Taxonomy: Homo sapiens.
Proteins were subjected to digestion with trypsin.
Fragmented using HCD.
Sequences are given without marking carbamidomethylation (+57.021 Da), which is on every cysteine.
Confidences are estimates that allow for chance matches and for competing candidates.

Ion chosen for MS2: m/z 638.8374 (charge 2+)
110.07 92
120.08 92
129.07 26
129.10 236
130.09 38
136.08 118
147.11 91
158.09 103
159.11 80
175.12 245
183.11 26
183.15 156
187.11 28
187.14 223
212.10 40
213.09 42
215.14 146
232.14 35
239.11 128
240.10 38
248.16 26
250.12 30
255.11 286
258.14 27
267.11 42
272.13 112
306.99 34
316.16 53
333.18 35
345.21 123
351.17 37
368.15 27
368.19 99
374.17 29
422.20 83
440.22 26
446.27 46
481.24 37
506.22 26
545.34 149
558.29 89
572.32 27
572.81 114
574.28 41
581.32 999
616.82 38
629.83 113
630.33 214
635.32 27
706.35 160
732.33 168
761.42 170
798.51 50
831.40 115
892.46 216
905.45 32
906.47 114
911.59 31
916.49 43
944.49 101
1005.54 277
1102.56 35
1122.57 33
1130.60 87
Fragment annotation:
175.12,y1
232.14,y2
333.18,y3
446.27,y4
545.34,y5
761.42,y7
892.46,y8
1005.54,y9
581.32,y10++
272.13,b2
732.33,b6
831.40,b7
944.49,b8
1102.56,b10
158.09,y1-NH3
316.16,y3-NH3
572.32,y10-H2O++
572.81,y10-NH3++
255.11,b2-NH3
368.19,b3-NH3
916.49,a8
629.83,p-H2O++
630.33,p-NH3++
187.14,int(LT-CO)
215.14,int(LT)
Matches:
  DRLMSEVLTGR (confidence 99%)
Modified residues: none; Calculated mass: 1275.6605 Da; Mass error: -0.2 ppm; Backbone bonds with an ion: 9 of 10; From protein: Trichoplein keratin filament-binding protein (TCHP, Q9BT92); Position in protein: 373-383; Taxon: Homo sapiens; Measured neutral mass: 1275.660 Da